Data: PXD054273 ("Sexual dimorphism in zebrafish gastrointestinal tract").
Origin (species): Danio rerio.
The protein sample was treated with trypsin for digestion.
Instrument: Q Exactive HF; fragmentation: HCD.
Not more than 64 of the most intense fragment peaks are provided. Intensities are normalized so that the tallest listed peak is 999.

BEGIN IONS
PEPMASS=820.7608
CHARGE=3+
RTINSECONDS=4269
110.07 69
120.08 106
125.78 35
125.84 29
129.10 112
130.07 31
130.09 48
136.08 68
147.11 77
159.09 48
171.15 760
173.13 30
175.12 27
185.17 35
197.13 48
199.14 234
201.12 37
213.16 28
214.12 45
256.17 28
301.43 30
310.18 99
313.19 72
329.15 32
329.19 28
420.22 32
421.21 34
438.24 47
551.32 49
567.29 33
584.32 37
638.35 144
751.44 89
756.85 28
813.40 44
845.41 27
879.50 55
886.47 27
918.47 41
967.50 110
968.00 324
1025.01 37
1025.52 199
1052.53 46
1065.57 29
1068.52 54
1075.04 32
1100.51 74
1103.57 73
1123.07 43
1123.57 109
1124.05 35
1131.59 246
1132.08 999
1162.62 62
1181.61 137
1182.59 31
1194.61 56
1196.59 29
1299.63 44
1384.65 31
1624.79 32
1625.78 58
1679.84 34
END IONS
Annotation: {"y1-H2O": 129.10, "y1-NH3": 130.09, "Imm-Y": 136.08, "y1": 147.11, "Imm-W": 159.09, "a2": 171.15, "b2": 199.14, "int(VGG)": 214.12, "b3": 256.17, "y2": 310.18, "b4": 313.19, "int(GGVD)": 329.15, "int(QIS)": 329.19, "y3-H2O": 420.22, "y3-NH3": 421.21, "y3": 438.24, "y4": 551.32, "y5": 638.35, "y6": 751.44, "b9": 879.50, "y15++": 967.50, "y16++": 1025.01, "y8": 1065.57, "y19-NH3++": 1123.07, "y19-NH3++ 13C": 1123.57, "y9": 1162.62}
Shortlist:
#1 VVGGVDVRPNSW(diox)PWQISLQYK, moderate, 75%
#2 VVGGVDVRPNSWPW(diox)QISLQYK, very low, 5%
Precursor neutral mass: 2459.261 Da